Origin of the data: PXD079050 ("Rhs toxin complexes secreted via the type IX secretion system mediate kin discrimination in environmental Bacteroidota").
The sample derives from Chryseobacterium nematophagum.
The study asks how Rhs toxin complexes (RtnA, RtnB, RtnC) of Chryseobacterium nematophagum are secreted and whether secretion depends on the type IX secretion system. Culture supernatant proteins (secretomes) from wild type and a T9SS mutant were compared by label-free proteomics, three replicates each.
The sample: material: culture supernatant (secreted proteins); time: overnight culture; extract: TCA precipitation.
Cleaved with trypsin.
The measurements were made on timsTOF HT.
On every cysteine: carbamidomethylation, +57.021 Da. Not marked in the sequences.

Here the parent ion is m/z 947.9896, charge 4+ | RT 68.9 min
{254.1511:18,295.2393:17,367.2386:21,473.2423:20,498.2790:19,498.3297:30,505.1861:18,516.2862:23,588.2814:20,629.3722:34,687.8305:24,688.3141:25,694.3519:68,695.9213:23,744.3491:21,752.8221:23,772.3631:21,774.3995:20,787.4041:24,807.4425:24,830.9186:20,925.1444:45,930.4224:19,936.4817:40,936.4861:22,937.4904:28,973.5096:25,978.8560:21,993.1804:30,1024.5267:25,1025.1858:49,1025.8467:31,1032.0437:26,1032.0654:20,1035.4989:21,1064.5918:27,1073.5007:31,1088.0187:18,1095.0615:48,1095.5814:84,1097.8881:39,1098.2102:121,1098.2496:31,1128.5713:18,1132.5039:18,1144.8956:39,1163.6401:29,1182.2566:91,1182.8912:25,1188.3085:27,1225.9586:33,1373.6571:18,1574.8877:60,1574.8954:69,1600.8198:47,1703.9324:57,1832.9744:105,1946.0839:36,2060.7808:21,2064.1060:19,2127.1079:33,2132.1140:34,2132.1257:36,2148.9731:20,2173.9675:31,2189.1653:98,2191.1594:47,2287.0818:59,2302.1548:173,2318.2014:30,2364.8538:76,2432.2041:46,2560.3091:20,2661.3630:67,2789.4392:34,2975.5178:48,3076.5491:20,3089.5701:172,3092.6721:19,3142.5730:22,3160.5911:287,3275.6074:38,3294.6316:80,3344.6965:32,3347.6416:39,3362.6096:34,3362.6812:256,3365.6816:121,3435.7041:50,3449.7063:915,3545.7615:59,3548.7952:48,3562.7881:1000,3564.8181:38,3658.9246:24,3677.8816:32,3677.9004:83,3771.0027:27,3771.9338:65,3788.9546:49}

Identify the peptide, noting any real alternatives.
1) LLLSAMANWQTKNEGADIEEANLIVKEIFVDSAR (secure, 99%)

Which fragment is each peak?
498.3297 [b5] | 629.3722 [b6] | 694.3519 [y6] | 807.4425 [y7] | 936.4817 [y8] | 937.4904 [y8 isotope] | 1064.5918 [y9] | 1095.0615 [y20²⁺] | 1097.8881 [y29³⁺] | 1128.5713 [b10] | 1163.6401 [y10] | 1225.9586 [y33³⁺] | 1574.8877 [y14] | 1600.8198 [b14] | 1703.9324 [y15] | 1832.9744 [y16] | 1946.0839 [y17] | 2132.1257 [y19] | 2189.1653 [y20] | 2318.2014 [y21] | 2432.2041 [y22] | 2560.3091 [y23] | 2661.3630 [y24] | 2789.4392 [y25] | 2975.5178 [y26] | 3089.5701 [y27] | 3142.5730 [y28-H2O] | 3160.5911 [y28] | 3344.6965 [y30-H2O] | 3362.6812 [y30] | 3449.7063 [y31] | 3545.7615 [y32-NH3] | 3562.7881 [y32] | 3788.9546 [precursor]

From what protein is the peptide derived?
Large ribosomal subunit protein uL22 (rplV, A0A3M7TEQ5), residues 67 to 100.

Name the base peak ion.
The ion y32 accounts for m/z 3562.7881: the last 32 residues (LSAMANWQTKNEGADIEEANLIVKEIFVDSAR), charge 1+.